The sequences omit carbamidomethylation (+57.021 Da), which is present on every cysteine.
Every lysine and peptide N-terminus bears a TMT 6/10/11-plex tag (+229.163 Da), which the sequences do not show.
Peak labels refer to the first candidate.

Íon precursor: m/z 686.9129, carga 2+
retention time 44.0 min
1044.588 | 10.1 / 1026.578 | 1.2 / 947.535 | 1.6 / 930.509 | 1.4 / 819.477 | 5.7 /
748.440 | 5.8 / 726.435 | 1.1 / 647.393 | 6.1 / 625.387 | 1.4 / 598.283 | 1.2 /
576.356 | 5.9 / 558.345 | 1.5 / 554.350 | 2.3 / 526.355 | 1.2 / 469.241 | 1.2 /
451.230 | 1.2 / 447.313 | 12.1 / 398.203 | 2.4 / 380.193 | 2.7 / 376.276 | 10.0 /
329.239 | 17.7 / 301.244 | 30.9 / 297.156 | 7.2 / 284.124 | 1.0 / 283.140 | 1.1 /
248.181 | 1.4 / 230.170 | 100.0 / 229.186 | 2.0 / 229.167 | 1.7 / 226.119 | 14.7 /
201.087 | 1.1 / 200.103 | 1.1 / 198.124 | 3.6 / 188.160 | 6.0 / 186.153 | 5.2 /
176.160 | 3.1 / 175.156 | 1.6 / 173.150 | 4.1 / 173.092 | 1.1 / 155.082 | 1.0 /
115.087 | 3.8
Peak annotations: y1 +K = 376.276, y2 +A = 447.313, y3 +E = 576.356, y4 +A = 647.393, y5 +T = 748.440, y6 +A = 819.477, y7 +Q = 947.535, y8 +P = 1044.588, b1 +V = 329.239, b3 +PQ = 554.350, b4 +A = 625.387, b5 +T = 726.435, y3-H2O = 558.345, y7-NH3 = 930.509, y8-H2O = 1026.578, a1 = 301.244, a3 = 526.355, internal-AT-H2O = 155.082, internal-AT = 173.092, internal-PQ-CO = 198.124, internal-QA = 200.103, internal-AE = 201.087, internal-PQ = 226.119, internal-PQA = 297.156, internal-PQAT = 398.203, internal-PQATA = 469.241, internal-PQATAE = 598.283, cleaved tag = 230.170
Proposed sequence: VPQATAEAK, confident, 99%
Elemental formula: C55[13C]8H107N13[15N]2O18
Explained intensity: 88%
Bond coverage: 8 of 8
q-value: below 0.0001
Protein: Cell cycle exit and neuronal differentiation protein 1 (Cend1, Q9JKC6)
Position in protein: 17-25
Organism: Mus musculus
Stretches of unproven order: none

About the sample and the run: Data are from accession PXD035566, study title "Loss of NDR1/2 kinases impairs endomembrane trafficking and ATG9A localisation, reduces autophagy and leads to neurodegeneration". Organism of origin: Mus musculus. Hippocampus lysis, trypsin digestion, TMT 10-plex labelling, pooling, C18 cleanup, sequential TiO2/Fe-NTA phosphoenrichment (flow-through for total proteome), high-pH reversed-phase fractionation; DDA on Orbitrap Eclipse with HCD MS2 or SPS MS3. Sample details: strain: C57BL/6J background; material: hippocampus; time: postnatal day 20; extract: total proteome (phospho-enrichment flow-through), high-pH reversed-phase fraction; tmt mix: 5 control and 5 Ndr1/2 double knockout hippocampi; fraction: high-pH fraction 4. Enzymatic digestion was performed using trypsin. The spectra come from Orbitrap Eclipse, and fragmentation was by HCD.